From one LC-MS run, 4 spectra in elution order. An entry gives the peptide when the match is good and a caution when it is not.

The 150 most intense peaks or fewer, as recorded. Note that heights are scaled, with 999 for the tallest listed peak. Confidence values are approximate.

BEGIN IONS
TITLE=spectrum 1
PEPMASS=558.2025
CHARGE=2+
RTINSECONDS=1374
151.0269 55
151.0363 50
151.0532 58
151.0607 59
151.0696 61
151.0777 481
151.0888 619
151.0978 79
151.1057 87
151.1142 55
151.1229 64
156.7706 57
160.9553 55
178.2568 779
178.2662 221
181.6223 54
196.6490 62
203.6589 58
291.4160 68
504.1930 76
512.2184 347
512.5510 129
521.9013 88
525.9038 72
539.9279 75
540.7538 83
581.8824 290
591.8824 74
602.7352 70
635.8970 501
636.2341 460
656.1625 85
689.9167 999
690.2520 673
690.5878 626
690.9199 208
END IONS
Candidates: unknown
Neutral mass: 1114.390 Da

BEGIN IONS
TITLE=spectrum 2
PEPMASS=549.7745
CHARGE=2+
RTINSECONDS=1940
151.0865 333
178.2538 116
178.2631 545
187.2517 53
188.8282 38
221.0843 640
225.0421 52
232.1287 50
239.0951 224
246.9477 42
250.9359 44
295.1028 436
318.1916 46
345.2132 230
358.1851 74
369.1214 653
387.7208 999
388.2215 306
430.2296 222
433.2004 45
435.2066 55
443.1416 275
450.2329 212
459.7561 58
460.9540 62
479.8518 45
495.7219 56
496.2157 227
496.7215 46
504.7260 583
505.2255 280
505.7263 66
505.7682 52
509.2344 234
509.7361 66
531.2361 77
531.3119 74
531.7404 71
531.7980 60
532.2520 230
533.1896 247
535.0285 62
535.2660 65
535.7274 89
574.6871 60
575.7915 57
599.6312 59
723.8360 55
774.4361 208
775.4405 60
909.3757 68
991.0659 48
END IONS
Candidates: unidentified
Neutral mass: 1097.534 Da

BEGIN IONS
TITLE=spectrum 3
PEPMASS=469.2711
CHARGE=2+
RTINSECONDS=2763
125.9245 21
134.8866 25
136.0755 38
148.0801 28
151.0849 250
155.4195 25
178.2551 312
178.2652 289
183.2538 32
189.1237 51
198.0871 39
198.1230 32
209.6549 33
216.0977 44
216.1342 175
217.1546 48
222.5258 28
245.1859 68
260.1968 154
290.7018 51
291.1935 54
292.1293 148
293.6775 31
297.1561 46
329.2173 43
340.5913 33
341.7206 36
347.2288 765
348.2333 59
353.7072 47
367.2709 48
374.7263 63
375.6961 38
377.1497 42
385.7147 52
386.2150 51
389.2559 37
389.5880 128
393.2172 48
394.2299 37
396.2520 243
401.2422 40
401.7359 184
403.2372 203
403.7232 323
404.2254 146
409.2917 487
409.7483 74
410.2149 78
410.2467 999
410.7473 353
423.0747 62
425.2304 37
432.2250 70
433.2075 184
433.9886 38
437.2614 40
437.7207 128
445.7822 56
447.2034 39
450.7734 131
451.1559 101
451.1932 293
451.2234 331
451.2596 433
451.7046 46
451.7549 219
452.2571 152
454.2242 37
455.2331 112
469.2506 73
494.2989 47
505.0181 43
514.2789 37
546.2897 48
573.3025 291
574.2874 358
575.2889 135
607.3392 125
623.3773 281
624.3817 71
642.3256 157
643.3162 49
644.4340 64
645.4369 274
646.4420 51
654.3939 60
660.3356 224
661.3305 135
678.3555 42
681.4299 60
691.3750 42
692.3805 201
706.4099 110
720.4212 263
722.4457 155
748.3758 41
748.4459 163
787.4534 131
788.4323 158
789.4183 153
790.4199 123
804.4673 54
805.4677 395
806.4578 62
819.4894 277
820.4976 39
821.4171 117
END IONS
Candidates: {"QSVYISKI": 0.85}
Mods: none | Explained intensity: 25% | From protein: X-ray repair cross-complementing protein 6 (XRCC6, P12956) | Organism: Homo sapiens | Neutral mass: 936.528 Da | Order not shown by the fragments: Q1-S2, Y4-I5
Peak assignments:
immonium Y: 136.0755
b2-H2O+: 198.0871
b2+: 216.0977
y2+: 260.1968
b3-H2O+: 297.1561
y3-H2O+: 329.2173
y3+: 347.2288
y3+ isotope: 348.2333
b7++: 403.7232
b7++ isotope: 404.2254
b5-H2O+: 573.3025
b5-NH3+: 574.2874
b5-NH3+ isotope: 575.2889
y5+: 623.3773
y5+ isotope: 624.3817
b6-H2O+: 660.3356
y6+: 722.4457
b7-H2O+: 788.4323
b7-NH3+: 789.4183
b7-NH3+ isotope: 790.4199

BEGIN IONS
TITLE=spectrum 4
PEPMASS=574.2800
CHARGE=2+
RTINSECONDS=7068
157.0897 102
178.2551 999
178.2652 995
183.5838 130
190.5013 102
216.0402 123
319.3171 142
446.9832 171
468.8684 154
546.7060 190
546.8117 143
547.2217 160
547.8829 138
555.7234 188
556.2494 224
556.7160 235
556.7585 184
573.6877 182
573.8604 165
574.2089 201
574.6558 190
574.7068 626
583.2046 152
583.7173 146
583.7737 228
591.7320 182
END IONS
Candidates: unknown
Neutral mass: 1146.545 Da

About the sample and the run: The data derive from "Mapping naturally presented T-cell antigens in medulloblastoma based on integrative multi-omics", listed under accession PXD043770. Source species: Homo sapiens. Sample details: material: brain tumor tissue; clinical group: medulloblastoma; extract: HLA class I immunoprecipitation (W6/32). These are peptides measured without any protease digest. Spectra from Orbitrap Fusion Lumos, fragmentation method CID.